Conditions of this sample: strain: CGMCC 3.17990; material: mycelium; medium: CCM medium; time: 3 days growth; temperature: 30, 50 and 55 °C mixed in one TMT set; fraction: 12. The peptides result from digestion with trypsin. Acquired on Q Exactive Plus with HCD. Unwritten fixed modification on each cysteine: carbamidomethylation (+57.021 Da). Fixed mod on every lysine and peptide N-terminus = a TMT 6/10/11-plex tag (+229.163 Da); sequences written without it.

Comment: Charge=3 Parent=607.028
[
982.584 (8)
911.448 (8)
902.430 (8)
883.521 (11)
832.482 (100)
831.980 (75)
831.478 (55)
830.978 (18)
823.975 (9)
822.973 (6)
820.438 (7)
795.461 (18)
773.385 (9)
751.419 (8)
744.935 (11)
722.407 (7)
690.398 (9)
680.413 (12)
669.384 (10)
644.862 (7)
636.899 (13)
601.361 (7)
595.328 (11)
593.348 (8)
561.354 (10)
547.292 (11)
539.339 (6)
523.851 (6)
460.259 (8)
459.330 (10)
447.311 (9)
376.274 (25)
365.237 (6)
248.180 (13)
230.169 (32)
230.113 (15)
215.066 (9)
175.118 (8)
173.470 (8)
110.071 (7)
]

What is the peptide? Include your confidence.
TESPEEALKK, probability 99%

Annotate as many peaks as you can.
230.169 [whole tag] | 376.274 [y1] | 636.899 [y7++] | 680.413 [y8++] | 547.292 [b3] | 744.935 [y9++] | 459.330 [y4++] | 773.385 [b5] | 902.430 [b6] | 460.259 [b2] | 722.407 [b9++] | 523.851 [y5++]